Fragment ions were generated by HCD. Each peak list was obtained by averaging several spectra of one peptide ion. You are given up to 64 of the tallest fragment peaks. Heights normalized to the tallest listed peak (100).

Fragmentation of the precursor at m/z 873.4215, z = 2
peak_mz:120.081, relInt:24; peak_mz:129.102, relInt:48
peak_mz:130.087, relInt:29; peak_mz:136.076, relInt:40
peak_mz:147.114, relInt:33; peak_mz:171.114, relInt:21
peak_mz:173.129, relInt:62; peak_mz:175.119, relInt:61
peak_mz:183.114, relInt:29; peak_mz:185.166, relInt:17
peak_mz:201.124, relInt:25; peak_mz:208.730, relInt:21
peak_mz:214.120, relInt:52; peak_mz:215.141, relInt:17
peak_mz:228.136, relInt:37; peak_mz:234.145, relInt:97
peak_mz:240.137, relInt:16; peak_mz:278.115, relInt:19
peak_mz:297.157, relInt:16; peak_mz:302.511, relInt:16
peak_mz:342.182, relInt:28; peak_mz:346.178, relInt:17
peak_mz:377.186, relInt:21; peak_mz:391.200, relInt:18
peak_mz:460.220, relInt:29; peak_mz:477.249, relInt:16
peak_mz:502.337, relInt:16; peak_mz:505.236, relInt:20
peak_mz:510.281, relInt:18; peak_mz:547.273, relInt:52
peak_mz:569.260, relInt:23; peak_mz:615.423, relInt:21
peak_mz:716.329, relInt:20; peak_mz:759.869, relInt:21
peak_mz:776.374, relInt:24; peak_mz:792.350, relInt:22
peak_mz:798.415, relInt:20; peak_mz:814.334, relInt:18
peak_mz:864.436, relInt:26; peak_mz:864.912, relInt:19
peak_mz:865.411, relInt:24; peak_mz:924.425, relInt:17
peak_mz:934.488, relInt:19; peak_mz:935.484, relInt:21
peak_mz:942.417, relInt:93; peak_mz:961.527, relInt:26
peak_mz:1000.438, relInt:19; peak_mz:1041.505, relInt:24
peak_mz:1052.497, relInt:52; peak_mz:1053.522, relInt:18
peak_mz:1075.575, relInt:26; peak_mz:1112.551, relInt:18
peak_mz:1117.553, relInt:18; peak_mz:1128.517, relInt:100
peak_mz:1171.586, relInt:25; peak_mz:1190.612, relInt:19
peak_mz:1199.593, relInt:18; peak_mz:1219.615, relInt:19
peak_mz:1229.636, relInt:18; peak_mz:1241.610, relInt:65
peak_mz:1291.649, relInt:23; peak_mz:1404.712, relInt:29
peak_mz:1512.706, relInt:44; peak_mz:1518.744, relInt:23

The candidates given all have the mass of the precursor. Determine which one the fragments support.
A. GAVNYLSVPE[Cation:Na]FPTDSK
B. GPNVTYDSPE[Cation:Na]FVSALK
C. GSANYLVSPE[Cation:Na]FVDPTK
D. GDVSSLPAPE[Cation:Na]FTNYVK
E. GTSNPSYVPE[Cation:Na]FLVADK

Chosen: A (GAVNYLSVPE[Cation:Na]FPTDSK).

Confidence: very strong
Peaks accounted for: 147.11 y1, 234.15 y2, 547.27 y5, 942.42 y8, 1041.51 y9, 1128.52 y10, 1241.61 y11, 1404.71 y12, 1518.74 y13, 759.87 y13²⁺, 228.14 b3, 342.18 b4, 505.24 b5, 1052.50 b10, 1199.59 b11, 1512.71 b14, 129.10 y1-H2O, 130.09 y1-NH3, 924.43 y8-H2O, 477.25 a5, 1171.59 a11, 864.44 precursor-H2O²⁺, 864.91 precursor-NH3²⁺, 171.11 int. AV, 173.13 int. LS-CO, 183.11 int. LS-H2O, 201.12 int. LS, 214.12 int. VN, 278.12 int. NY, 346.18 int. FPT, 377.19 int. VNY, 391.20 int. NYL, 120.08 imm(F), 136.08 imm(Y), 865.41 precursor-NH3²⁺ 13C